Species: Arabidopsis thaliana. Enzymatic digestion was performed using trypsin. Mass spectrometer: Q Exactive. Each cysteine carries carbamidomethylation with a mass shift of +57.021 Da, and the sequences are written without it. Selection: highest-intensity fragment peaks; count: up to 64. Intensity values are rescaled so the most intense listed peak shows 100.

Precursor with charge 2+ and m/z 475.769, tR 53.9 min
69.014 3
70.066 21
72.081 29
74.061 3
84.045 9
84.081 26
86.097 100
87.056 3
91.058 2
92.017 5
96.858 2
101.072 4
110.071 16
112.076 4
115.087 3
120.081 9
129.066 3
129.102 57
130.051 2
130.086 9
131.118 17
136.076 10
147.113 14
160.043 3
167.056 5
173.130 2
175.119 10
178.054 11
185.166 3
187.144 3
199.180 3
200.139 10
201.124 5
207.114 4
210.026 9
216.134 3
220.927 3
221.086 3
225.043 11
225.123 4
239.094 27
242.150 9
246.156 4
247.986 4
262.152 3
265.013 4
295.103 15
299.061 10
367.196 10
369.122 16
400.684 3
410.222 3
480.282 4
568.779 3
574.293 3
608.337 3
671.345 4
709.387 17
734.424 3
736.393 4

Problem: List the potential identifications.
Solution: LQTQIGYK
Confidence: secure

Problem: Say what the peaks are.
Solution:
147.113,y1
367.196,y3
480.282,y4
608.337,y5
709.387,y6
242.150,b2
129.102,y1-H2O
130.086,y1-NH3
410.222,y7-H2O²⁺
225.123,b2-NH3
74.061,T immonium
84.045,Q-NH3 immonium
84.081,K-NH3 immonium
86.097,L/I immonium
101.072,Q immonium
136.076,Y immonium

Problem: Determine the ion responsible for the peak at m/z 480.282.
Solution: The annotation at m/z 480.282 is y4, which stands for the last 4 residues (IGYK), charge 1+.